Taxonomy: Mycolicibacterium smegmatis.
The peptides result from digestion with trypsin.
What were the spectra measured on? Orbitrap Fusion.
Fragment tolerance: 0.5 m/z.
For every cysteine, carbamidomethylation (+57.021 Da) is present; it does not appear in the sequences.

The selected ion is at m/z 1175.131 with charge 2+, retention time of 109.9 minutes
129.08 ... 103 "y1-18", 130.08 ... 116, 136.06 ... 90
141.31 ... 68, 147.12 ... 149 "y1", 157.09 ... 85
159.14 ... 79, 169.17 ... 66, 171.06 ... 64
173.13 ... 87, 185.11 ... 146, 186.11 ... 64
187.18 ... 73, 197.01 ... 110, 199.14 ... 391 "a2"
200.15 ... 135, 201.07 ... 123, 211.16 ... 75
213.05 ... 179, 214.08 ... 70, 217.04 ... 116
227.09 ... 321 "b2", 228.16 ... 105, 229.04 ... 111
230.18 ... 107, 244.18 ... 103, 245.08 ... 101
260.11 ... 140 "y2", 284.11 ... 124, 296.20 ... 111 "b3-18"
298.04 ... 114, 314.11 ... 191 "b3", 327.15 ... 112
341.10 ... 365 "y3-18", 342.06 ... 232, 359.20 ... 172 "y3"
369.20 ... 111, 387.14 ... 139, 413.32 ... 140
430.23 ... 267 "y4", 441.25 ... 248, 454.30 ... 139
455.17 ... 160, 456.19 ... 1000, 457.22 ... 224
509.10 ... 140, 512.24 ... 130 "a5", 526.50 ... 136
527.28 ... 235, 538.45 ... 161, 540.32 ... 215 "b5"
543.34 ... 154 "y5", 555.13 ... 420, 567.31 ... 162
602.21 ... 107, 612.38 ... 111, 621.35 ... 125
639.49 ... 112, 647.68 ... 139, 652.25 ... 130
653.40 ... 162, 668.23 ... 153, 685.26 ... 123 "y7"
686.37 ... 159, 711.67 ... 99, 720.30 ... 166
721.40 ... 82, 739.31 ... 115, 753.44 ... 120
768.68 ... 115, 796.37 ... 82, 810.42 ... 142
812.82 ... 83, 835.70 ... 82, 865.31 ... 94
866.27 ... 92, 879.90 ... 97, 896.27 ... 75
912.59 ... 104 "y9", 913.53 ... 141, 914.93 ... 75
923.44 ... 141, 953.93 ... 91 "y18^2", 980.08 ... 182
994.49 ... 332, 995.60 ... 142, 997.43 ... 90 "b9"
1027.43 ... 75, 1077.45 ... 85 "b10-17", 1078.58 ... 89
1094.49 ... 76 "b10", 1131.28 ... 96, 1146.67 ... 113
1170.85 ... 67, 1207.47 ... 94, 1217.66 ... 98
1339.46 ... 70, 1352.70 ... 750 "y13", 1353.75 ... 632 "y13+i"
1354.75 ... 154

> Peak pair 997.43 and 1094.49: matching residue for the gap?
The interval measures 97.06 and matches proline (P), residue mass 97.05.

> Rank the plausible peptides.
LLSEPDQDVPDEVVQAAIAVLK
Est. probability: 99%

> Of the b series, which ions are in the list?
b2, b3, b5, b9 and b10.

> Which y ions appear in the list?
y1, y2, y3, y4, y5, y7, y9, y13 and y18.